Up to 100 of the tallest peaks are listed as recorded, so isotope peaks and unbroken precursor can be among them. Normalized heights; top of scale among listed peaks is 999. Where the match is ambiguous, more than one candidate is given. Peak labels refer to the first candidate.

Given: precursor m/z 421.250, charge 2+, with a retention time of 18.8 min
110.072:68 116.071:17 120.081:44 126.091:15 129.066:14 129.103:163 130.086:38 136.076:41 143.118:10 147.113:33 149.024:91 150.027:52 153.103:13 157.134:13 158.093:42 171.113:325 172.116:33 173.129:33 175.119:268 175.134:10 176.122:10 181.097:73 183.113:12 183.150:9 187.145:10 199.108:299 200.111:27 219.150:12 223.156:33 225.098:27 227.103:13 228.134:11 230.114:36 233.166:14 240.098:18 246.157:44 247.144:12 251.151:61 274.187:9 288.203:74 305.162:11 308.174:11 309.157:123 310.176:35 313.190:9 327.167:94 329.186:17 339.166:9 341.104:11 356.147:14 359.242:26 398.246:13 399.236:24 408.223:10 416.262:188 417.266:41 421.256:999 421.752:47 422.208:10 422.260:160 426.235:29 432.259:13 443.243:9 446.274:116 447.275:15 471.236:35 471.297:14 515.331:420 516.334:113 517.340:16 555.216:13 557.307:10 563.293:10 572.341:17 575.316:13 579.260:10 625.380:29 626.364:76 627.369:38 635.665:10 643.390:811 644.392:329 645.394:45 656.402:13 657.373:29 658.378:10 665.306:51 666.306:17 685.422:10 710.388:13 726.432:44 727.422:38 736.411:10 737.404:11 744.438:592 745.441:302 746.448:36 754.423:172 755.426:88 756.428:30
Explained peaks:
ion	m/z
y1+ +R	175.119
y2+ +L	288.203
y3+ +Q	416.262
y4+ +V	515.331
y5+ +Q	643.390
y6+ +T	744.438
b2+ +PT	199.108
b3+ +Q	327.167
b4+ +V	426.235
y1-NH3+	158.093
y3-NH3+	399.236
y5-NH3+	626.364
y6-H2O+	726.432
b2-H2O+	181.097
b3-H2O+	309.157
b4-H2O+	408.223
a2+	171.113
int QV	228.134
int TQ	230.114
a2+ isotope	172.116
y1+ isotope	176.122
b2+ isotope	200.111
y3+ isotope	417.266
y4+ isotope	516.334
y4+ 2nd isotope	517.340
y5-NH3+ isotope	627.369
y5+ isotope	644.392
y5+ 2nd isotope	645.394
y6+ isotope	745.441
y6+ 2nd isotope	746.448
Matches:
  PTQVQLR, almost certain
Modified residues: none
Share of listed intensity explained: 59%
Bonds covered: 6 of 6
Precursor neutral mass: 840.485 Da
Order taken from the database: none

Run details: Derived from Homo sapiens. Digestion was done with trypsin. Tandem mass spectra were obtained by HCD.